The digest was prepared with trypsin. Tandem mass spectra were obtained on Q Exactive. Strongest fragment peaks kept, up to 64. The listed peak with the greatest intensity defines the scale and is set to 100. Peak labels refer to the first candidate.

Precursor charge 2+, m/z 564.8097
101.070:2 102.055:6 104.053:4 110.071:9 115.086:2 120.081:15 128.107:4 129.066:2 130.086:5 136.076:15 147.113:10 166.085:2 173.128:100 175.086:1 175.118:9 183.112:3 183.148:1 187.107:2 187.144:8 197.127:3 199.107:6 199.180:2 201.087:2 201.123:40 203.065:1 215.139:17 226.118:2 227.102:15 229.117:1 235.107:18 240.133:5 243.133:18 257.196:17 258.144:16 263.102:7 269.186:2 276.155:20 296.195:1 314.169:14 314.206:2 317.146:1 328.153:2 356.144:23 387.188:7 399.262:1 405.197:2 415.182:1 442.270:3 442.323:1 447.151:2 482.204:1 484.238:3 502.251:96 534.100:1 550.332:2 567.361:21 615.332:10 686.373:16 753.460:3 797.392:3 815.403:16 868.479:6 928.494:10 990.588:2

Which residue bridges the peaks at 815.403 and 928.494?
Difference 113.091, in line with leucine or isoleucine (L/I) (residue mass 113.084).

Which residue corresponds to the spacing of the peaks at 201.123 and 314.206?
They sit 113.083 apart, and that matches leucine or isoleucine (L/I) (residue mass 113.084).

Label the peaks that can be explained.
147.113 y1; 276.155 y2; 405.197 y3; 502.251 y4; 615.332 y5; 686.373 y6; 815.403 y7; 928.494 y8; 201.123 b2; 314.206 b3; 130.086 y1-17; 258.144 y2-18; 387.188 y3-18; 484.238 y4-18; 797.392 y7-18; 183.112 b2-18; 296.195 b3-18; 173.128 a2; 199.107 internal-PE-28; 201.087 internal-EA; 215.139 internal-LE-28; 227.102 internal-PE; 243.133 internal-LE; 314.169 internal-LEA; 356.144 internal-PEE; 102.055 immonium E

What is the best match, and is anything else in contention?
1. SLLEALPEEK [firm, 99%]